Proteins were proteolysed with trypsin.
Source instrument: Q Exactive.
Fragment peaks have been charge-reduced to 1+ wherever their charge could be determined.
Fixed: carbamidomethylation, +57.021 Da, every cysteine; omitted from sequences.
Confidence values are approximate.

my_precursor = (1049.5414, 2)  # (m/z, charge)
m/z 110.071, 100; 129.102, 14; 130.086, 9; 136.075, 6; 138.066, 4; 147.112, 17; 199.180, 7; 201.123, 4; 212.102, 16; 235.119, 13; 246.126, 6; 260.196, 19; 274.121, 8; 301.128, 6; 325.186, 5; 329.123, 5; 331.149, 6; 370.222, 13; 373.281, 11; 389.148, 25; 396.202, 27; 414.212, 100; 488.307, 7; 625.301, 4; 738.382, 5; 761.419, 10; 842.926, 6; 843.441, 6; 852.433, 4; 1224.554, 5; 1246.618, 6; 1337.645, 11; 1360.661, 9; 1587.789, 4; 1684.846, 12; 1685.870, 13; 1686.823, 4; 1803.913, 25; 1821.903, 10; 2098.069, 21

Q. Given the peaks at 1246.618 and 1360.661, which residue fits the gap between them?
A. The residue mass of asparagine (N) is 114.043, which matches the gap of 114.043.

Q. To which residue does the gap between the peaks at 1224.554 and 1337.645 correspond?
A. Observed difference: 113.091. Matching residue: leucine or isoleucine (L/I). Residue mass: 113.084.

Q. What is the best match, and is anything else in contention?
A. IYHPNINSNGNICLDILK, very strong, 99%

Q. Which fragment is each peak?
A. 110.071 = immonium H; 129.102 = y1-H2O; 130.086 = y1-NH3; 136.075 = immonium Y; 147.112 = y1; 212.102 = PN internal; 235.119 = HP internal; 246.126 = IC-CO internal; 260.196 = y2; 274.121 = IC internal; 301.128 = YH internal; 325.186 = PNI internal; 373.281 = y3; 389.148 = CLD internal; 396.202 = b3-H2O; 414.212 = b3; 488.307 = y4; 625.301 = b5; 738.382 = b6; 761.419 = y6; 842.926 = y15++; 852.433 = b7; 1224.554 = b11; 1246.618 = y11; 1337.645 = b12; 1360.661 = y12; 1587.789 = y14; 1684.846 = y15; 1803.913 = y16-H2O; 1821.903 = y16

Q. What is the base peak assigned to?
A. What appears at m/z 110.071 is immonium H, namely the immonium ion of histidine.

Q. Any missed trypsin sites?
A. Zero.

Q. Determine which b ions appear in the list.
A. b3, b5, b6, b7, b11 and b12.